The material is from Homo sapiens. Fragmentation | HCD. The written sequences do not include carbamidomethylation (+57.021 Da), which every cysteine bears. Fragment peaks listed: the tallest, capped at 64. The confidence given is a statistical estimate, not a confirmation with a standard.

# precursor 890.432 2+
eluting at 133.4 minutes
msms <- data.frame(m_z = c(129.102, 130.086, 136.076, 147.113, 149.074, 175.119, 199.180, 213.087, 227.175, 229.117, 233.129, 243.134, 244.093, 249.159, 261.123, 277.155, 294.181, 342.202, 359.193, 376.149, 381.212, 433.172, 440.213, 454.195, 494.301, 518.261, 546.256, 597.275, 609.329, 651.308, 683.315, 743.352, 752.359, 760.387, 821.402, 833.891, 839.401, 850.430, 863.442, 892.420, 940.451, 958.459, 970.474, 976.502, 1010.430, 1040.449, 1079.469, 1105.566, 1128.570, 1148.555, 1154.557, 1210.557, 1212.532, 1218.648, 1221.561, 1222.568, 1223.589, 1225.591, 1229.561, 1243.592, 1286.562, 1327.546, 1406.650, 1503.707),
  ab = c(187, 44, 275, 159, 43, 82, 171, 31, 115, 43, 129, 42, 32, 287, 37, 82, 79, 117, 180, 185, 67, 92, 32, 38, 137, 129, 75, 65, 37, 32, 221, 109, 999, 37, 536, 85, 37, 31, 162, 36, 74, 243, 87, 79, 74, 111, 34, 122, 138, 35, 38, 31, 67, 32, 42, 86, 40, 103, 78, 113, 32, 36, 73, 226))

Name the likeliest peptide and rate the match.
{"LYPYDGIHPDDLSFK": "99%"}

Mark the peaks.
147.113 y1, 294.181 y2, 381.212 y3, 494.301 y4, 609.329 y5, 821.402 y7, 958.459 y8, 1128.570 y10, 1243.592 y11, 1406.650 y12, 1503.707 y13, 752.359 y13(2+), 833.891 y14(2+), 277.155 b2, 1286.562 b11, 129.102 y1-H2O, 130.086 y1-NH3, 940.451 y8-H2O, 1225.591 y11-H2O, 743.352 y13-H2O(2+), 249.159 a2, 213.087 internal PD, 229.117 internal DL, 233.129 internal YP-CO, 261.123 internal YP, 376.149 internal PYD, 433.172 internal PYDG, 546.256 internal PYDGI, 683.315 internal PYDGIH, 136.076 imm Y

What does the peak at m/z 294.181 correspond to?
That peak, m/z 294.181, is y2: the last 2 residues (FK), charge 1+.